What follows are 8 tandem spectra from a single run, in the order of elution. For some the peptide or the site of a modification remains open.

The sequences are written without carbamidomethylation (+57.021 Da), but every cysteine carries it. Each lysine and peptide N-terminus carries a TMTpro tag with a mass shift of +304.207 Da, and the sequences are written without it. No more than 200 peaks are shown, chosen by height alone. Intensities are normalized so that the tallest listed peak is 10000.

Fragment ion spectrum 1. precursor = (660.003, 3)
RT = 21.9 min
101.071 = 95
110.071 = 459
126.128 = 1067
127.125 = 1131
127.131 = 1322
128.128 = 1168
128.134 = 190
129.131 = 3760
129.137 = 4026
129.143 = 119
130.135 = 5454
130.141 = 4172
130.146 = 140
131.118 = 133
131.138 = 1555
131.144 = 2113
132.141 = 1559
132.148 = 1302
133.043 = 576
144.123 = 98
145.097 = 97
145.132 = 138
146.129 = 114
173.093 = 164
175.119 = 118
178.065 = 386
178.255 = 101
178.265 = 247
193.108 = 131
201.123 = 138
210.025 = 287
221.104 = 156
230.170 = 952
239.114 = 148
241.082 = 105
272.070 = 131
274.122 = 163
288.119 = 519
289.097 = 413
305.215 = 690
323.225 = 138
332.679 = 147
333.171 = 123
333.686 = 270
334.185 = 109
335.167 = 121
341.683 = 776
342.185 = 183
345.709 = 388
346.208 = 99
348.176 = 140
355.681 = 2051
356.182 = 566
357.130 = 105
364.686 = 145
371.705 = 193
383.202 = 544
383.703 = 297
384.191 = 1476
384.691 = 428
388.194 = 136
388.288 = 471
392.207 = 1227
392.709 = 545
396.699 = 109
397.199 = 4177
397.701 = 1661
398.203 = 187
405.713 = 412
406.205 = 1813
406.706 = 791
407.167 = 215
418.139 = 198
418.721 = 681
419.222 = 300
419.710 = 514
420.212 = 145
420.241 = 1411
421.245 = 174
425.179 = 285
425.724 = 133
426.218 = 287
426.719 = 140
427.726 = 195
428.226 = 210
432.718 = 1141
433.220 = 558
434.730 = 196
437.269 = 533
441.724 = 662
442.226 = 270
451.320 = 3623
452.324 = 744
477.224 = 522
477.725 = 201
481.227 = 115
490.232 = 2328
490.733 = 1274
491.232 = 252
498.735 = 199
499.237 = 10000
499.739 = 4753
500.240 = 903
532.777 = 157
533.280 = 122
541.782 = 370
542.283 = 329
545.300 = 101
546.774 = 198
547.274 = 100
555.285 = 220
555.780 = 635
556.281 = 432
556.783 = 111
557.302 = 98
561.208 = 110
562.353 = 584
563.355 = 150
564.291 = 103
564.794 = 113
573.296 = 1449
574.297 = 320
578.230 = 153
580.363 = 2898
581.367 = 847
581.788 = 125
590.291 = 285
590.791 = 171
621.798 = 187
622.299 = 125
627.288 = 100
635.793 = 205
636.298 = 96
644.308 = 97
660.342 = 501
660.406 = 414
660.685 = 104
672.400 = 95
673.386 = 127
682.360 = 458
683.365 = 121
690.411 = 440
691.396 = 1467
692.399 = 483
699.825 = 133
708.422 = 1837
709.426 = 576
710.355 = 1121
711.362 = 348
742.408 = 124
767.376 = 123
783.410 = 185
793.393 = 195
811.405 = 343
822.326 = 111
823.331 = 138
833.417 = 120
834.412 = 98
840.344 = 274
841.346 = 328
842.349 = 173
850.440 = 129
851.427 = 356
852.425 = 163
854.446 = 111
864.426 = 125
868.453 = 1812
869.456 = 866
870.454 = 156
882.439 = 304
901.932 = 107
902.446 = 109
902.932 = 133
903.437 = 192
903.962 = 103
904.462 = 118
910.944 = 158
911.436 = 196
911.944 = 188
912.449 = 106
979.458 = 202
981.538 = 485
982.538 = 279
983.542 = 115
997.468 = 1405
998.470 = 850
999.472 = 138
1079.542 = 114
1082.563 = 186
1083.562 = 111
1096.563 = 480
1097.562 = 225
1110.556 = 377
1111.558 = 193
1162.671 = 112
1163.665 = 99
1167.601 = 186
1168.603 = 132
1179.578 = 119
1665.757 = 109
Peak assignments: 451.320: y1 +K, 580.363: y2 +E, 708.422: y3 +Q, 1096.563: y6 +CDI, 1167.601: y7 +A, 562.353: y2-18, 690.411: y3-18, 691.396: y3-17, 345.709: y3-18^2, 1079.542: y6-17, 101.071: Q immonium, 133.043: C(cam) immonium, 305.215: whole tag, 126.128: reporter, 127.125: reporter, 127.131: reporter, 128.128: reporter, 128.134: reporter, 129.131: reporter, 129.137: reporter, 129.143: reporter, 130.135: reporter, 130.141: reporter, 130.146: reporter, 131.138: reporter, 131.144: reporter, 132.141: reporter, 132.148: reporter, 346.208: y3-18^2 M+1, 452.324: y1 M+1, 563.355: y2-18 M+1, 581.367: y2 M+1, 692.399: y3-17 M+1, 709.426: y3 M+1, 1097.562: y6 M+1, 1168.603: y7 M+1
First choice: YDLDACDIQEK (55%); or YDLDADCIQEK (10%); or another sequence or form (35%)
The order of two neighbouring residues is in doubt.

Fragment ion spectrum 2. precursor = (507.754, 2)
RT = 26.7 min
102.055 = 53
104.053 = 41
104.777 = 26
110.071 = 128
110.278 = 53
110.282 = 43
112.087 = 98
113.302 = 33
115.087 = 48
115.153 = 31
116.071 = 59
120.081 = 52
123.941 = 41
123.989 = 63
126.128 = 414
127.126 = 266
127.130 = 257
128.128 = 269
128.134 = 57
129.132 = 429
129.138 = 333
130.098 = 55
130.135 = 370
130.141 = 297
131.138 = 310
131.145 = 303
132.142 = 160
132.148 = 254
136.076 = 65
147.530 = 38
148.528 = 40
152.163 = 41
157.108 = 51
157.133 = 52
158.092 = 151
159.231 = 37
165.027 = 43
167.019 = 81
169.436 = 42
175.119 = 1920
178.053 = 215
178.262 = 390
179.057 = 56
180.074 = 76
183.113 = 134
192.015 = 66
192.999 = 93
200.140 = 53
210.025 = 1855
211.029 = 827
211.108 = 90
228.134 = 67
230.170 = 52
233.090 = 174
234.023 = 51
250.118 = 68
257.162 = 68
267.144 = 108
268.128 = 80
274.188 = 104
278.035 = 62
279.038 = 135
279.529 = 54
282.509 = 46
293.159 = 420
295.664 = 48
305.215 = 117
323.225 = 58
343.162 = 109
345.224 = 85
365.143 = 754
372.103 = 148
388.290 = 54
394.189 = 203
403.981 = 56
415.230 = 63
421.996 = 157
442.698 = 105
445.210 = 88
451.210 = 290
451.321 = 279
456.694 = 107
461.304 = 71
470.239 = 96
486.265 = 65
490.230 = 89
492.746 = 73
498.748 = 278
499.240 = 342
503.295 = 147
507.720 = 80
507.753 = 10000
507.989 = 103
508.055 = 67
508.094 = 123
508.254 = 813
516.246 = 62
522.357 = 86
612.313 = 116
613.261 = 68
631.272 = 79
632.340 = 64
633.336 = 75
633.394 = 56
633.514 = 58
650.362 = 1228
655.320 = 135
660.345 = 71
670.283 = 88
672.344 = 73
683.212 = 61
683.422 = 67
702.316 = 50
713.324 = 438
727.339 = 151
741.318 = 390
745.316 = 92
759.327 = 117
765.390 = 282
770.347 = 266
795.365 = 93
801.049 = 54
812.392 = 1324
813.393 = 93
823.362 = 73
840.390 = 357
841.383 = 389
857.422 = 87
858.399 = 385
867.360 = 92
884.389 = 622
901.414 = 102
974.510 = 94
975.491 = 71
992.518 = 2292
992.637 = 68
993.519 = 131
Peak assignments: -
First choice: no confident match

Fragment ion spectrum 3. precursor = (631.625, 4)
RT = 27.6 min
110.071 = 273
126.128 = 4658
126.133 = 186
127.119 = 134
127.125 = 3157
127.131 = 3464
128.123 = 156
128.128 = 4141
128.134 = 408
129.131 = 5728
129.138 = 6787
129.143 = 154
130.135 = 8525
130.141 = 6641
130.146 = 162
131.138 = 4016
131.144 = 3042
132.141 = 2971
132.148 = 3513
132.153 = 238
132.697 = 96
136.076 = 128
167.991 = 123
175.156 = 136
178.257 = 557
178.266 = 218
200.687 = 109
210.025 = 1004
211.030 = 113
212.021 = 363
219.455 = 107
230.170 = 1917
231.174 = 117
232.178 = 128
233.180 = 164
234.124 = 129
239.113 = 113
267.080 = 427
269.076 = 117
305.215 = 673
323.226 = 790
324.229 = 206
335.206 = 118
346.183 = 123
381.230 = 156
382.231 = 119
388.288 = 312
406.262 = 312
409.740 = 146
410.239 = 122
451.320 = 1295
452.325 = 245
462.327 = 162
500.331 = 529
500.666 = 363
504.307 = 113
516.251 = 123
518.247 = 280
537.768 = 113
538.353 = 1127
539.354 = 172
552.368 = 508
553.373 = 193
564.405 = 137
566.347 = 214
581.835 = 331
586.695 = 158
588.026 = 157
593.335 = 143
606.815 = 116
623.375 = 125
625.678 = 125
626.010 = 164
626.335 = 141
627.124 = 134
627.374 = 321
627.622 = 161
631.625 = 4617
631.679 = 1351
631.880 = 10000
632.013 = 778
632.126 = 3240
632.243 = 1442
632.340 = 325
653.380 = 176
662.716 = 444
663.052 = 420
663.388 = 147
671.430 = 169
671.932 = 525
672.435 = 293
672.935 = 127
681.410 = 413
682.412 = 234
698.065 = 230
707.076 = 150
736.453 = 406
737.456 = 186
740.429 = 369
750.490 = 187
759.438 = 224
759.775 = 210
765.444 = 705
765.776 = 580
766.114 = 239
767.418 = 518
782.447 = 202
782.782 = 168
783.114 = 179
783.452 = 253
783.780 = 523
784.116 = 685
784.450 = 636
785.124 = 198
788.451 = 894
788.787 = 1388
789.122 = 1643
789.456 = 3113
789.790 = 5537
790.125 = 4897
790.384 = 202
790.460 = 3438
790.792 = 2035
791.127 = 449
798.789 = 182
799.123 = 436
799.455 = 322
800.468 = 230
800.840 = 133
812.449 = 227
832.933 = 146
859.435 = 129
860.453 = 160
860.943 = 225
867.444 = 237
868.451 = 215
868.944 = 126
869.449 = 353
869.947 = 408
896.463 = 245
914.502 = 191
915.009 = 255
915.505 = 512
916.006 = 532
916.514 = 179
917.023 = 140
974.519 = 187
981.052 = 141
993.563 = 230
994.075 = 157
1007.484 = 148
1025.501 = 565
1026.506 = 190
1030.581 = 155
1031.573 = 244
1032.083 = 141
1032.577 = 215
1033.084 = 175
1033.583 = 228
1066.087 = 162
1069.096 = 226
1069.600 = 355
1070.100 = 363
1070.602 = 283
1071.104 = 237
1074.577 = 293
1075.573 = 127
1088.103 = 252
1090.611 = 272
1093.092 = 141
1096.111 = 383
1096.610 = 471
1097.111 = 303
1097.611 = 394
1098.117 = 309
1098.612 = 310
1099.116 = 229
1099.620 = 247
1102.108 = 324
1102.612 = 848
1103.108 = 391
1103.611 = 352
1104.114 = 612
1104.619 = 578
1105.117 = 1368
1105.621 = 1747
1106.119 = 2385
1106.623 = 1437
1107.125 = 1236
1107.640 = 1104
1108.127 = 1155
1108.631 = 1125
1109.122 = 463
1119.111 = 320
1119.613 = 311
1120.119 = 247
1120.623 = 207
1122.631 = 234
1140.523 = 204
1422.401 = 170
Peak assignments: 451.320: y1 +K, 538.353: y2 +S, 653.380: y3 +D, 767.418: y4 +N, 896.463: y5 +E, 1025.501: y6 +E, 1140.523: y7 +D, 406.262: b1 +T, 500.331: b5^3, 993.563: b9^2, 662.716: b9^3, 1007.484: y6-18, 627.124: precursor-18^4, 627.374: precursor-17^4, 631.625: precursor^4, 305.215: whole tag, 126.128: reporter, 126.133: reporter, 127.119: reporter, 127.125: reporter, 127.131: reporter, 128.123: reporter, 128.128: reporter, 128.134: reporter, 129.131: reporter, 129.138: reporter, 129.143: reporter, 130.135: reporter, 130.141: reporter, 130.146: reporter, 131.138: reporter, 131.144: reporter, 132.141: reporter, 132.148: reporter, 132.153: reporter, 452.325: y1 M+1, 500.666: b5^3 M+1, 539.354: y2 M+1, 627.622: precursor-17^4 M+1, 631.880: precursor^4 M+1, 632.126: precursor^4 M+2, 663.052: b9^3 M+1, 663.388: b9^3 M+2, 1026.506: y6 M+1
First choice: TLKKDEENDSK (90%)
Modified residues: only the fixed ones; Share of listed intensity explained: 53%

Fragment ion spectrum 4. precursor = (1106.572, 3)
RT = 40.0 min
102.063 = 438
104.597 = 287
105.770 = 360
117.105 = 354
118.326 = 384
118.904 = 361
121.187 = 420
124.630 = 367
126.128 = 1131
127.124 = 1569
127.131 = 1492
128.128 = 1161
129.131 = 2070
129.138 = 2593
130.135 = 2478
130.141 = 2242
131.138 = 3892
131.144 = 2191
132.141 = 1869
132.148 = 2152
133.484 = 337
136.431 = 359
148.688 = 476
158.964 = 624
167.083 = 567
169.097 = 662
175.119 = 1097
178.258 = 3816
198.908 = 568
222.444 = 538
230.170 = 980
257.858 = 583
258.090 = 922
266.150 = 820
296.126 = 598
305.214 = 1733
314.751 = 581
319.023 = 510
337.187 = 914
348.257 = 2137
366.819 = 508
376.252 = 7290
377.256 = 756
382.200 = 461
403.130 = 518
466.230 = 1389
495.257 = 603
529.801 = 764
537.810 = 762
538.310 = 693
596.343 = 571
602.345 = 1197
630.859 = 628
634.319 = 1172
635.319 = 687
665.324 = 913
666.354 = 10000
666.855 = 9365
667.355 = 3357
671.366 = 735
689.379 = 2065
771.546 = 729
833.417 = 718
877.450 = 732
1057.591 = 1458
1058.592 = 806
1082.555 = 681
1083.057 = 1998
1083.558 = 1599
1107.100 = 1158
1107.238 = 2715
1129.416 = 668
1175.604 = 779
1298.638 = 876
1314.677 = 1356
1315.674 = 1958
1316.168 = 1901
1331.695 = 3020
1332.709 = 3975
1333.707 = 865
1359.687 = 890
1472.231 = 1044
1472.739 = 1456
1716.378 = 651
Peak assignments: 175.119: y1 +R, 596.343: y5, 537.810: y9^2, 1331.695: y11 +PC, 666.354: y11^2, 1082.555: y21^2, 376.252: b1 +A, 602.345: b3 +PE, 689.379: b4 +S, 1057.591: y9-17, 1314.677: y11-17, 671.366: b4-18, 348.257: a1, 169.097: int. PA, 258.090: int. PC, 266.150: int. PPA, 337.187: int. PPAA, 466.230: int. PPAAE, 305.214: whole tag, 126.128: reporter, 127.124: reporter, 127.131: reporter, 128.128: reporter, 129.131: reporter, 129.138: reporter, 130.135: reporter, 130.141: reporter, 131.138: reporter, 131.144: reporter, 132.141: reporter, 132.148: reporter, 377.256: b1 M+1, 538.310: y9^2 M+1, 666.855: y11^2 M+1, 667.355: y11^2 M+2, 1058.592: y9-17 M+1, 1315.674: y11-17 M+1, 1332.709: y11 M+1, 1333.707: y11 M+2
First choice: APESPPAAEPAPAVGPAGDPCPPRQPQPVR (90%)
Modified residues: only the fixed ones; Share of listed intensity explained: 69%

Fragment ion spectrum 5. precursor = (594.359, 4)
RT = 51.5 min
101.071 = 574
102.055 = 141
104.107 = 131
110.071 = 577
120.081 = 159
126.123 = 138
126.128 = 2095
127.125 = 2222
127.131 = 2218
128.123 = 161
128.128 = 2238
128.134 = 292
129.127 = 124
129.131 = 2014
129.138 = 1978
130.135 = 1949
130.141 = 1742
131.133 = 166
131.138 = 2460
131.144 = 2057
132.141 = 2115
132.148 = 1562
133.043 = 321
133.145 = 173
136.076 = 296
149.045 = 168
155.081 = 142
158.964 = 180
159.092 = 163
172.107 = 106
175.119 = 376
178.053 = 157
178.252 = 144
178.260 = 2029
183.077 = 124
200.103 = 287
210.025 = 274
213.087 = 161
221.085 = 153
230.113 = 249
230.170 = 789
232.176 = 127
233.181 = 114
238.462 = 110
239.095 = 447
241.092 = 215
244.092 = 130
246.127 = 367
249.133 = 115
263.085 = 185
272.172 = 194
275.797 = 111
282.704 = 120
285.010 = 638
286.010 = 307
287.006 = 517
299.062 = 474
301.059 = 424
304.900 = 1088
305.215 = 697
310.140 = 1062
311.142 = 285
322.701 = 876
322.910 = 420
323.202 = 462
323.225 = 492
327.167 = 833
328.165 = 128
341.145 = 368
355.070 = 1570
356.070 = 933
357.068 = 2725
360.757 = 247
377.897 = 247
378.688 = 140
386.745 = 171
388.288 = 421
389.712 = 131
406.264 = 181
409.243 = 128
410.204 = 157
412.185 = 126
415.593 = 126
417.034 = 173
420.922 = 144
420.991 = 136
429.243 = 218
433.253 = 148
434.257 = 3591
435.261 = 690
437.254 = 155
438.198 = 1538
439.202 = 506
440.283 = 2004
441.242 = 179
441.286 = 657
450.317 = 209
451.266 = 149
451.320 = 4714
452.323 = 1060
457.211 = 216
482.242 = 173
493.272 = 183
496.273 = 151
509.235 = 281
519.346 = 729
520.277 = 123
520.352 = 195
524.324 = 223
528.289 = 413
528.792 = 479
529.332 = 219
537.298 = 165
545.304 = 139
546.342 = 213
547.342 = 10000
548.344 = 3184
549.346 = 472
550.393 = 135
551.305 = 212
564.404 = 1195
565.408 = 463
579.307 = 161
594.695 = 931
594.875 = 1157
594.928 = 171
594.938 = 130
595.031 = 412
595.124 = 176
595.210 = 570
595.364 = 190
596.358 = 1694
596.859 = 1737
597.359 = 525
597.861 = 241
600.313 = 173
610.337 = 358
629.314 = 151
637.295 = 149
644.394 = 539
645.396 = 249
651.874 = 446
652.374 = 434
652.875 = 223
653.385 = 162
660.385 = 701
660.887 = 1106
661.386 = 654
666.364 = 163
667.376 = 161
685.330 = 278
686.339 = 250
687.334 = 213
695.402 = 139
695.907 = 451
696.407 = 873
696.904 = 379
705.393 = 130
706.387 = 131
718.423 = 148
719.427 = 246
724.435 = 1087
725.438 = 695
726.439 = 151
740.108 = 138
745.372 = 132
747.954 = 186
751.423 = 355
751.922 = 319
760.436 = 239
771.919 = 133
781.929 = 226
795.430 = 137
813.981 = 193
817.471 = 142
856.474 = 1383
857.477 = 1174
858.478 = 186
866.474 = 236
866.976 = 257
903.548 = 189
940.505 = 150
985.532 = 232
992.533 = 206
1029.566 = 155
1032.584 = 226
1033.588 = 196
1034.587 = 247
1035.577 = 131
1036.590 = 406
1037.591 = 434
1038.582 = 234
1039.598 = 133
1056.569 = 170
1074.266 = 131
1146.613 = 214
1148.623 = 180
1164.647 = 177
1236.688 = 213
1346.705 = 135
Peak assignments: -
First choice: no confident match

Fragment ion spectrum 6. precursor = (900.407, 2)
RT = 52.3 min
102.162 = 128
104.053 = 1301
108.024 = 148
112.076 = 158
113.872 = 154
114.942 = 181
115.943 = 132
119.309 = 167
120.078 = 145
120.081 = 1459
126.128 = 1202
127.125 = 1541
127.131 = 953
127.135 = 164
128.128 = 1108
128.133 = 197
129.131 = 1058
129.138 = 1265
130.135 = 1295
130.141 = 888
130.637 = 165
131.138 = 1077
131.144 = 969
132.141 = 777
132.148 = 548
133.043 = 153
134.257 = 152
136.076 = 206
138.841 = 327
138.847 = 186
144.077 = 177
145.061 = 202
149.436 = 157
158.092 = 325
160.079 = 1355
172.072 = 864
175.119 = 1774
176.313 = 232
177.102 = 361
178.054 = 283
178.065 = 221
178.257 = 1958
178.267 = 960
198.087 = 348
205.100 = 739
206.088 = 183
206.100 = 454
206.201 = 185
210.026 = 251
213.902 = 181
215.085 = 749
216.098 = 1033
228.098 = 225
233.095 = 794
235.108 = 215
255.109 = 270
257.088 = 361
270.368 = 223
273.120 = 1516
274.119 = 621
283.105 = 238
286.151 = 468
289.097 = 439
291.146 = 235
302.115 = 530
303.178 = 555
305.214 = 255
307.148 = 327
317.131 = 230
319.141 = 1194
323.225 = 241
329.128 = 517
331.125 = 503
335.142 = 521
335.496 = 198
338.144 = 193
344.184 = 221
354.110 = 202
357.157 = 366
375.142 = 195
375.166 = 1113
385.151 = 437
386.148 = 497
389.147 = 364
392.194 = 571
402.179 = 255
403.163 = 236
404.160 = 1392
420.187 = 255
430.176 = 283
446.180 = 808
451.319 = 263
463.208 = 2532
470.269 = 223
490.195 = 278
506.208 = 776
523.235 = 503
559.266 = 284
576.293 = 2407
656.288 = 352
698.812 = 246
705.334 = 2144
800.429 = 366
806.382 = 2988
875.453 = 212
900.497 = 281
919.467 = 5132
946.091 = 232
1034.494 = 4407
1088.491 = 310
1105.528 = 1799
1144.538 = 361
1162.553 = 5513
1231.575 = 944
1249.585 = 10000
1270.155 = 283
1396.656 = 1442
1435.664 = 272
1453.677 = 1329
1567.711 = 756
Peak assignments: -
First choice: none found

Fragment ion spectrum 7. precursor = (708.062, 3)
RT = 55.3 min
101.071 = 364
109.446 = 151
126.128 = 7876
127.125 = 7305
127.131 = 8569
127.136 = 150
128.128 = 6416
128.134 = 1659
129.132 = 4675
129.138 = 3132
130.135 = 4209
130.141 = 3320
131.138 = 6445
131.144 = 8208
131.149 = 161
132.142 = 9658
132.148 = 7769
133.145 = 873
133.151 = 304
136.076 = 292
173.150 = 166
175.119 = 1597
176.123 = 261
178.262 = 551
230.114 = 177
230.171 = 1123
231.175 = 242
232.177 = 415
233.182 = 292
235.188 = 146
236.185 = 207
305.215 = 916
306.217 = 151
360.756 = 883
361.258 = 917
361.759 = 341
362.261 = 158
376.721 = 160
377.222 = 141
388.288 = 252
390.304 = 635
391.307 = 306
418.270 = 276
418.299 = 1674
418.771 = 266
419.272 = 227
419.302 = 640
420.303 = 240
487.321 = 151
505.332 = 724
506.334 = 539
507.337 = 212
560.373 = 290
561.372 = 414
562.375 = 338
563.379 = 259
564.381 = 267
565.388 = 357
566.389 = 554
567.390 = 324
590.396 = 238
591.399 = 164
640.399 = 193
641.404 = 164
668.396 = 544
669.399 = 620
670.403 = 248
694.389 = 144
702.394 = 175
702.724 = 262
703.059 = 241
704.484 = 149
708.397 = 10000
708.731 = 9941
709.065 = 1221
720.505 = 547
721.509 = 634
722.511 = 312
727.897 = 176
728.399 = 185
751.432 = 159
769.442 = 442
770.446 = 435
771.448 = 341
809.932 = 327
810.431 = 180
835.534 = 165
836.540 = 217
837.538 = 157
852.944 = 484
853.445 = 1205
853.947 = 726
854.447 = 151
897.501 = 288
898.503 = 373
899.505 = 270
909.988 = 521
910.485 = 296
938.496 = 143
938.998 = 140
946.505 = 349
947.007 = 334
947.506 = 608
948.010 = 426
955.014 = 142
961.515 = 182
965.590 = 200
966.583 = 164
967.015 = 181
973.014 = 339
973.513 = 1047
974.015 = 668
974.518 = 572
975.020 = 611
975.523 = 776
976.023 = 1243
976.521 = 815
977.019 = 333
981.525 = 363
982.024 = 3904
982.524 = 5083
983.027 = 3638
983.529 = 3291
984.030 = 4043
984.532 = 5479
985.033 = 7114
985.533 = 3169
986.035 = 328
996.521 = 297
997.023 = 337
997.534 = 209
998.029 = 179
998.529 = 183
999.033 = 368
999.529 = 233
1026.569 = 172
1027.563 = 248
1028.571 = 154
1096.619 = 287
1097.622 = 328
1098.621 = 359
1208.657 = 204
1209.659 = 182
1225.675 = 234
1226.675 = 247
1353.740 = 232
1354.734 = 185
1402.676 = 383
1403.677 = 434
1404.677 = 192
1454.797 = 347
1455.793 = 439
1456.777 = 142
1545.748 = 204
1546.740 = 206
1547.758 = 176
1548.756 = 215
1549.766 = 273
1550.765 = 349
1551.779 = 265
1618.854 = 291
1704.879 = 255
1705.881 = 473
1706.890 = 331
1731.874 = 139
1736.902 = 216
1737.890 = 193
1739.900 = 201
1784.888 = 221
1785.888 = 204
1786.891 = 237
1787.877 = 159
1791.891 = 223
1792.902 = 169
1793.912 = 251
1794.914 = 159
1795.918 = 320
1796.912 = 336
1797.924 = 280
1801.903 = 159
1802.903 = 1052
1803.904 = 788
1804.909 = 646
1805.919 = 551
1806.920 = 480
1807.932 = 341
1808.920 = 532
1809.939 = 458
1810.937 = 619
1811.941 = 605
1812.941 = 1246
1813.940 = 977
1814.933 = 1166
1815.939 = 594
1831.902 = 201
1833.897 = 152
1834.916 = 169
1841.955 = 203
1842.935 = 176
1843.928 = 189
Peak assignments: -
First choice: no confident match
Part of the spectrum fits: LSYTQQMEDLKR (3+, m/z 707.39): 175.119: y1, 505.332: b2, 668.396: b3, 720.505: y3, 769.442: b4, 835.534: y4, 897.501: b5

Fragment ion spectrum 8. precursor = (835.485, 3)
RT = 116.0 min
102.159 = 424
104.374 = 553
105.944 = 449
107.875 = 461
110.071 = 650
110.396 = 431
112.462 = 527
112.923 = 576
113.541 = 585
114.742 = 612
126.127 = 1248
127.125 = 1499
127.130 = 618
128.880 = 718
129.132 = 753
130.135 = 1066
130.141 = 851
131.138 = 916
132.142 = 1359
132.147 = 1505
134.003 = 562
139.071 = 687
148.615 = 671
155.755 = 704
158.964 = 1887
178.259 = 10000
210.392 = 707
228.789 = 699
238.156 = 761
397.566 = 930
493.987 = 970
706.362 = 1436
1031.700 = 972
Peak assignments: -
First choice: no confident match

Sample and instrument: organism=Mus musculus. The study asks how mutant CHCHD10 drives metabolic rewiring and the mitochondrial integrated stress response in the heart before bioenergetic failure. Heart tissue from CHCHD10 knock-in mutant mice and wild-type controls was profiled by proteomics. The sample: material: heart. Enzymatic digestion was performed using trypsin. Fragmentation was carried out by HCD, with Orbitrap Fusion Lumos as the instrument.